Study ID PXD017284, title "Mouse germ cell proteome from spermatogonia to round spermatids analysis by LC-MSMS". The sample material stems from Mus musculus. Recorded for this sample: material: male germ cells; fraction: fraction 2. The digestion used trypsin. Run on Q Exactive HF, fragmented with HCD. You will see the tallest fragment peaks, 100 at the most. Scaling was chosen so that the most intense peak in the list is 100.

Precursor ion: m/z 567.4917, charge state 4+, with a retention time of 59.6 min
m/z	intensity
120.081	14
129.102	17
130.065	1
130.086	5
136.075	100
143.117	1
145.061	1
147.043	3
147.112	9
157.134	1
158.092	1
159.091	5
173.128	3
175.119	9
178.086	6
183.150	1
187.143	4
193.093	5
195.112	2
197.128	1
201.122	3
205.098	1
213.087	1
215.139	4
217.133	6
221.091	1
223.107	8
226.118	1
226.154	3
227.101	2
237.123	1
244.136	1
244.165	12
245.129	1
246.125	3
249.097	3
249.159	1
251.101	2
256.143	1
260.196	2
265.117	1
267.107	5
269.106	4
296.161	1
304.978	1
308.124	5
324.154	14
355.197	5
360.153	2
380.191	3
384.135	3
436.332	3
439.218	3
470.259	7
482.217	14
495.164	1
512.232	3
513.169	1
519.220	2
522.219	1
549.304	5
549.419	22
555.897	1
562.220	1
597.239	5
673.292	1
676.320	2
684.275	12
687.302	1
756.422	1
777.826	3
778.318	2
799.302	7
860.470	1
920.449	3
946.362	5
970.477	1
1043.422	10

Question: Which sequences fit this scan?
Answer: {"YSGYLEHMDKPFDSN[Deamidated]C[Carbamidomethyl]FR": "99%"}

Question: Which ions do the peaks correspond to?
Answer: 120.081 is immonium F; 136.075 is immonium Y; 145.061 is int SG; 158.092 is y1-17; 175.119 is y1; 217.133 is int PF-28; 221.091 is int GY; 223.107 is a2; 226.154 is int KP; 245.129 is int PF; 249.097 is int EH-18; 251.101 is b2; 267.107 is int EH; 269.106 is int HM; 308.124 is b3; 360.153 is int PFD; 380.191 is int LEH; 384.135 is int HMD; 482.217 is y3; 522.219 is y8^2; 597.239 is y4; 684.275 is y5; 777.826 is y12^2; 799.302 is y6; 946.362 is y7; 1043.422 is y8

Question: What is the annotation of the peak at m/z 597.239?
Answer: You are looking at y4 at m/z 597.239, which corresponds to the last 4 residues (NCFR), charge 1+.